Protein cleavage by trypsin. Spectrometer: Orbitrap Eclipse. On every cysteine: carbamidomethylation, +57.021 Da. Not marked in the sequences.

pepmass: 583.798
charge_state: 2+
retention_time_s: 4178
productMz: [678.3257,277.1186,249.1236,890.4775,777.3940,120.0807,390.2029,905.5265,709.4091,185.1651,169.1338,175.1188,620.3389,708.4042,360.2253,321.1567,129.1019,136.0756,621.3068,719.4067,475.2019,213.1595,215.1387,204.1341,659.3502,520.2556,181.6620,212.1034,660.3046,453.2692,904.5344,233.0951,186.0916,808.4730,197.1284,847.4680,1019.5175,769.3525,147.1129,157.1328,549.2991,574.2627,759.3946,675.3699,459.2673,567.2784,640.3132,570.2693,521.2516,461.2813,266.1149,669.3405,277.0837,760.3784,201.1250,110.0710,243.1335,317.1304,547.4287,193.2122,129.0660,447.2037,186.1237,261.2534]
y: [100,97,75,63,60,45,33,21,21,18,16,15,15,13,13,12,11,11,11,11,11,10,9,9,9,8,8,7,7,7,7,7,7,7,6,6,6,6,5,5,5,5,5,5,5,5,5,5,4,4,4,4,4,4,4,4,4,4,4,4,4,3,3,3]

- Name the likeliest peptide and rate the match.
  FELVGTCGVGK (99%)

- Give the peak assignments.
  Imm-F (120.0807), y1-H2O (129.1019), y1 (147.1129), internal LV-CO (185.1651), y2-H2O (186.1237), y2 (204.1341), internal LV (213.1595), internal EL-CO (215.1387), internal EL (243.1335), a2 (249.1236), b2 (277.1186), internal CGV (317.1304), y4 (360.2253), b3 (390.2029), y5 (520.2556), y6 (621.3068), y7 (678.3257), y8 (777.3940), y9 (890.4775), y10 (1019.5175)

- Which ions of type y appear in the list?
  y1, y2, y4, y5, y6, y7, y8, y9 and y10.

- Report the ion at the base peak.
  The ion y7 gives the peak at m/z 678.3257; it corresponds to the last 7 residues (GTCGVGK), charge 1+.

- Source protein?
  UDP-N-acetylmuramate--L-alanine ligase (murC, P9WJL7), residues 333 to 343.

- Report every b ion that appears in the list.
  b2 and b3.